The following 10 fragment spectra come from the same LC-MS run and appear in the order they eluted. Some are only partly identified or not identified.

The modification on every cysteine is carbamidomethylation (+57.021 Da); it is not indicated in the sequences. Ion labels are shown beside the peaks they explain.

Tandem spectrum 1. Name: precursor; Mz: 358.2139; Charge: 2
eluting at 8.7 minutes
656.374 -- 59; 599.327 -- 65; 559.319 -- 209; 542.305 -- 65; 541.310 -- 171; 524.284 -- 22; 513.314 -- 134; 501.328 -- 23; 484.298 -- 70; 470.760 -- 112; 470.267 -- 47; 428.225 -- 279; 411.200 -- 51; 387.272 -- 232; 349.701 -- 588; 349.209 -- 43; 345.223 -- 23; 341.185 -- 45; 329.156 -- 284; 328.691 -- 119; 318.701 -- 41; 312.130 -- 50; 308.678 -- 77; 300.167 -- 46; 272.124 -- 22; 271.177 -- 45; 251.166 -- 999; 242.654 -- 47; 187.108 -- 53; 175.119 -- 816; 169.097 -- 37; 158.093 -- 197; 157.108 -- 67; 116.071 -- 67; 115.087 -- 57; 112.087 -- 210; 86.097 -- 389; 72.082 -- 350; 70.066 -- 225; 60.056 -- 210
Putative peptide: none found

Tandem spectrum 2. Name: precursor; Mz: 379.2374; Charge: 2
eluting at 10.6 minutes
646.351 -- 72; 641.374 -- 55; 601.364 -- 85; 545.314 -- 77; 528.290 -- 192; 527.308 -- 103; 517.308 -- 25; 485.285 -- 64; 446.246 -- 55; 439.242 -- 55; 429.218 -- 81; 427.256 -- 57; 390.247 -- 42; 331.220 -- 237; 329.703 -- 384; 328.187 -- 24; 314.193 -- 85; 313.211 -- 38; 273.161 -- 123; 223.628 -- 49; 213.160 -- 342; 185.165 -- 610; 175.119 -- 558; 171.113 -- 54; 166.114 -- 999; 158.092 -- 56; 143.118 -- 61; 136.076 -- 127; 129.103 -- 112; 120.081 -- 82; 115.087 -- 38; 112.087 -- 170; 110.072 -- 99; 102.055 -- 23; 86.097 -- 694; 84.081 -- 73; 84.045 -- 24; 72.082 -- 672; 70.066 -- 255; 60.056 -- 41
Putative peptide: unidentified

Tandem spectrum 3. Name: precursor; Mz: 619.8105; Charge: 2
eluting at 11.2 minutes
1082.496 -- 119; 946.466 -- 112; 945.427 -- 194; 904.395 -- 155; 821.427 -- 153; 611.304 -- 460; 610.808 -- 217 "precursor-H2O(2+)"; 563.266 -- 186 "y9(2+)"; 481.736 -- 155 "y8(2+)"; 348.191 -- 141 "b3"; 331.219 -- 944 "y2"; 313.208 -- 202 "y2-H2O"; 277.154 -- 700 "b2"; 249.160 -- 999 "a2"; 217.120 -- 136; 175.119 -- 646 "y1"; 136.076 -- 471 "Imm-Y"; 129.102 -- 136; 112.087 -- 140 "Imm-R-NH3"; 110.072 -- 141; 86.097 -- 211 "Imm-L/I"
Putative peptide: LYASTQEDRR
Match probability: 90%

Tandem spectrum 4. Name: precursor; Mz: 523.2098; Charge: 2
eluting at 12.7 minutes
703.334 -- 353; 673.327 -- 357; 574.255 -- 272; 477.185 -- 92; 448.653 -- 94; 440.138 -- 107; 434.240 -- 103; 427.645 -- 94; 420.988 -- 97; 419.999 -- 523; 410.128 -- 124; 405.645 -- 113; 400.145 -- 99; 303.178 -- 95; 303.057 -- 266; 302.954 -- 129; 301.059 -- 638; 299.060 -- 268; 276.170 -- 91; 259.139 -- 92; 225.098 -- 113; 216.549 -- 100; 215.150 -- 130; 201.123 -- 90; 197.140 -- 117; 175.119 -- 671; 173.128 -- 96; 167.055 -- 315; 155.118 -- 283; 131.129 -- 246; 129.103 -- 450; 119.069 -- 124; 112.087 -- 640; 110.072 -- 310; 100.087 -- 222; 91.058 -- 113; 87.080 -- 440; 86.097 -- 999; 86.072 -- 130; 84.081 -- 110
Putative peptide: unidentified

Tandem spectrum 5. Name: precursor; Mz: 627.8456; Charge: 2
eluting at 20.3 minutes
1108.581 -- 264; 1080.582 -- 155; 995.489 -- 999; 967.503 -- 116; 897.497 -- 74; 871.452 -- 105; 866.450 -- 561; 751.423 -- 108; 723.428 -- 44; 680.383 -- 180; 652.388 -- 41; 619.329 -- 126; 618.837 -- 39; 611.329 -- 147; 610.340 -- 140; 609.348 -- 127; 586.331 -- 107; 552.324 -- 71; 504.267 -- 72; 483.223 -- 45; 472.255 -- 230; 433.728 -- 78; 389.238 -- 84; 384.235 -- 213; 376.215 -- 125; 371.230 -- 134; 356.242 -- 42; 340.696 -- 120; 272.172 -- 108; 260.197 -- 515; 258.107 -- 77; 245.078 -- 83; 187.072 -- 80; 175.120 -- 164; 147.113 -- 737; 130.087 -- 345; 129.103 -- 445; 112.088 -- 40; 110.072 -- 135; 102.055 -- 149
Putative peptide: no peptide assigned

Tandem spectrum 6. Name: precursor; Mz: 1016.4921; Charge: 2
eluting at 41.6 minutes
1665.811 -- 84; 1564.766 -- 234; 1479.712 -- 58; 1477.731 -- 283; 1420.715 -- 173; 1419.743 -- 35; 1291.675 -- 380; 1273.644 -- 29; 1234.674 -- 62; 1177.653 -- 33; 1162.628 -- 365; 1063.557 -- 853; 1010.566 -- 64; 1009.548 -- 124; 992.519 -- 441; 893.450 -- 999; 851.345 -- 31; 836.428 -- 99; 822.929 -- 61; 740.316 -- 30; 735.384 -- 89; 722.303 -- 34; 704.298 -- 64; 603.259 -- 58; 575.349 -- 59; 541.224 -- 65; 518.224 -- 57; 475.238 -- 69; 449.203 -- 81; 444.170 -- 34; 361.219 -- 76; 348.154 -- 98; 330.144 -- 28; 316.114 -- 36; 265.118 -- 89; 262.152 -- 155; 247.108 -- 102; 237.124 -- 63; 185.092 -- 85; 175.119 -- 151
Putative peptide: no reliable match

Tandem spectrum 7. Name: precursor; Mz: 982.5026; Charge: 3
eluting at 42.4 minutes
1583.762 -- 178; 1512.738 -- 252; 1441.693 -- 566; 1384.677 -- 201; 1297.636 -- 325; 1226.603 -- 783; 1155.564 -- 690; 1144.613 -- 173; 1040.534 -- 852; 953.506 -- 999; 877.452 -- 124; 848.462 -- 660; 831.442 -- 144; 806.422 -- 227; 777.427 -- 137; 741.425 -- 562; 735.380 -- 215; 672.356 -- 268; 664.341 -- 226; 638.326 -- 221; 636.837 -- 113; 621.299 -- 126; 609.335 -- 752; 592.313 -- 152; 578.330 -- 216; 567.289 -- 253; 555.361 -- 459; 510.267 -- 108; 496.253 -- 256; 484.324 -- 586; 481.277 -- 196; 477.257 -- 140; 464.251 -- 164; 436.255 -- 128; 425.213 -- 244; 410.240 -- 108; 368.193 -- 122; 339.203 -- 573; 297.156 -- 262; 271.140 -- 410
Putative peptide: unassigned

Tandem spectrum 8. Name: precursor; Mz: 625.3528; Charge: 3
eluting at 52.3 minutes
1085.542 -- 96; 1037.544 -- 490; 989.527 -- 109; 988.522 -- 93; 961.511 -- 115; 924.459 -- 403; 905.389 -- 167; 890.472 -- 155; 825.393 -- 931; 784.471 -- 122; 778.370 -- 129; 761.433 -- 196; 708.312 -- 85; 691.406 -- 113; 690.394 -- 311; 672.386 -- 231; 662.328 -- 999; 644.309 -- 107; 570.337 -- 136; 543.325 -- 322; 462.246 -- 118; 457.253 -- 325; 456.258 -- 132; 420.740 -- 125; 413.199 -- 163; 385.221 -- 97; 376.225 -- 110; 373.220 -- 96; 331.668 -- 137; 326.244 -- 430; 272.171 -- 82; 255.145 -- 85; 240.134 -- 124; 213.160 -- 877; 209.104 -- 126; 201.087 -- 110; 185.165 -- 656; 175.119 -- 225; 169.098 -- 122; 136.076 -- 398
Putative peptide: no reliable match
Seems to contain ions of: LVLVYPMTTGR/2 at m/z 625.35, with y1 175.119, b2 213.160, b3 326.244, y6 662.328, y7 825.393, y8 924.459, y9 1037.544

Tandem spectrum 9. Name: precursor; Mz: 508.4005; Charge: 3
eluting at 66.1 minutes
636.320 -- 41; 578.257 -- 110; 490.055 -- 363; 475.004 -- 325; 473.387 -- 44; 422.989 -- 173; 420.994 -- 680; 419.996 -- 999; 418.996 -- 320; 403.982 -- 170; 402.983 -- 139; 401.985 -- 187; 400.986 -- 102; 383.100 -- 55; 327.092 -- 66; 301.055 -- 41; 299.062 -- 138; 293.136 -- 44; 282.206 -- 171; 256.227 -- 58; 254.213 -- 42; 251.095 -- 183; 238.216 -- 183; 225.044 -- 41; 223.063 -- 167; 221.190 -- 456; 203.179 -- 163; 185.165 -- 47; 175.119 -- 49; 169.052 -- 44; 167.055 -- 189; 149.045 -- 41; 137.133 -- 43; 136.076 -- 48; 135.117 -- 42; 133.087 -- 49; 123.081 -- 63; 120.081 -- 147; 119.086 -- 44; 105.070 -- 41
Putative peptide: no confident match

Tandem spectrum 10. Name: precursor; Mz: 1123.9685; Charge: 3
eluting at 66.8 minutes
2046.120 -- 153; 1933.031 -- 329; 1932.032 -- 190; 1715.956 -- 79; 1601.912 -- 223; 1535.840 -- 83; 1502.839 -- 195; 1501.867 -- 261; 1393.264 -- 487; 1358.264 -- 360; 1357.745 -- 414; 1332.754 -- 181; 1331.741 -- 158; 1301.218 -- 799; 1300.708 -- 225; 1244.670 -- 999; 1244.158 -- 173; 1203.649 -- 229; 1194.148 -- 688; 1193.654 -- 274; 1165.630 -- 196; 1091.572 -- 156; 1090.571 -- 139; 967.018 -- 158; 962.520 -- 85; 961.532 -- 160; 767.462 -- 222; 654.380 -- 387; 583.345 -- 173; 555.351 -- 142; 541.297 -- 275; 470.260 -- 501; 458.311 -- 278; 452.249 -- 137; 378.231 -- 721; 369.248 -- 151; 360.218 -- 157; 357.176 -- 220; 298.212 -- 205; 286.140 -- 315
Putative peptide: no reliable match
Seems to contain ions of: AILGDIAILTGGQVISEDVGLKLESTSLDLLGR/3 at m/z 1122.97, with b3 298.212, y4 458.311, b5 470.260, b6 583.345, b7 654.380, b8 767.462, y9 961.532, y10 1090.571, y14 1501.867, y16 1715.956, y18 1932.032

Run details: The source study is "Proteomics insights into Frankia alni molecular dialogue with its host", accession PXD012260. organism=Frankia alni ACN14a. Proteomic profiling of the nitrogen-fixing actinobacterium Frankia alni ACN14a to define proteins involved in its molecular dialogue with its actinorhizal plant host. Sample conditions: strain: ACN14a. Proteins were digested with trypsin. MS used: Q Exactive.